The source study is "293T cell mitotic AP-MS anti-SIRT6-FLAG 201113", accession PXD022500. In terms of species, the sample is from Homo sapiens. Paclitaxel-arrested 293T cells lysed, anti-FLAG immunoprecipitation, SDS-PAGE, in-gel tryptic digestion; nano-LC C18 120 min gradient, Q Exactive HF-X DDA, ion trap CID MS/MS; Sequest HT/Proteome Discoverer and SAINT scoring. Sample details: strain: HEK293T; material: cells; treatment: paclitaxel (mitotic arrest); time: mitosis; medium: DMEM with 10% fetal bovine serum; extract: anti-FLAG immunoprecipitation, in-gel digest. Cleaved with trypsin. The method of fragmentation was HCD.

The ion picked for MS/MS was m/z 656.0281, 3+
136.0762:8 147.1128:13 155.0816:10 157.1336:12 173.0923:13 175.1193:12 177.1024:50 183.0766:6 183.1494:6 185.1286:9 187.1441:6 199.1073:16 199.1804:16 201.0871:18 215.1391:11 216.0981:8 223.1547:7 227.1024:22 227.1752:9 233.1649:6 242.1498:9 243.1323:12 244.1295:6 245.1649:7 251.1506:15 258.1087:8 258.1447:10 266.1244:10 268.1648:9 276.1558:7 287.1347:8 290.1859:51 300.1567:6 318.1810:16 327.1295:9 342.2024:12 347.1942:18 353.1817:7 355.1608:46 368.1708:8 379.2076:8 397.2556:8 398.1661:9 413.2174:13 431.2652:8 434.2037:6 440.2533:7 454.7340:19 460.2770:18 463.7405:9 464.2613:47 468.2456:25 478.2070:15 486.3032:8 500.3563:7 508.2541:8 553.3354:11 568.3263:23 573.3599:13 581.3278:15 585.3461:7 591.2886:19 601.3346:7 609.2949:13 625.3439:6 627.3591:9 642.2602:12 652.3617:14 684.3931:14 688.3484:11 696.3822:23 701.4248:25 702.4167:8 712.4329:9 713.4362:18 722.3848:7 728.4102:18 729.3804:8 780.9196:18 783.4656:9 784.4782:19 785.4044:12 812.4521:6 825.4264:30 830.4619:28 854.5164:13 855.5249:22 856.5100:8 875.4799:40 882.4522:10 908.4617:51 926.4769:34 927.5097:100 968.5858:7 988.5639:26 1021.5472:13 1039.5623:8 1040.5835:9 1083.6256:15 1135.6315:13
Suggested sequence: [Carbamidomethyl]-FLLHQETLPEQLLAEK (65%); or none of these (35%)
Marked peaks:
- 147.11: y1
- 157.13: int LA-CO
- 173.09: int AE-CO
- 177.10: a1
- 183.08: int AE-H2O
- 185.13: int LA
- 187.14: int TL-CO
- 199.11: int PE-CO
- 199.18: int LL-CO
- 201.09: int AE
- 215.14: int TL
- 223.15: int LH-CO
- 227.10: int PE
- 227.18: int LL
- 242.15: int QL
- 251.15: int LH
- 258.11: int QE
- 258.14: y2-H2O
- 266.12: int HQ
- 276.16: y2
- 290.19: a2
- 318.18: b2
- 347.19: y3
- 355.16: int PEQ
- 379.21: int LHQ
- 413.22: b6^2
- 431.27: b3
- 454.73: b7-H2O^2
- 460.28: y4
- 463.74: b7^2
- 464.26: y8^2
- 468.25: int LPEQ
- 508.25: int LHQE
- 568.33: b4
- 573.36: y5
- 581.33: int PEQLL
- 684.39: y6-NH3
- 688.35: b11-H2O^2
- 696.38: b5
- 701.42: y6
- 812.45: y7-H2O
- 825.43: b6
- 830.46: y7
- 908.46: b7-H2O
- 926.48: b7
- 927.51: y8
- 1021.55: b8-H2O
- 1039.56: b8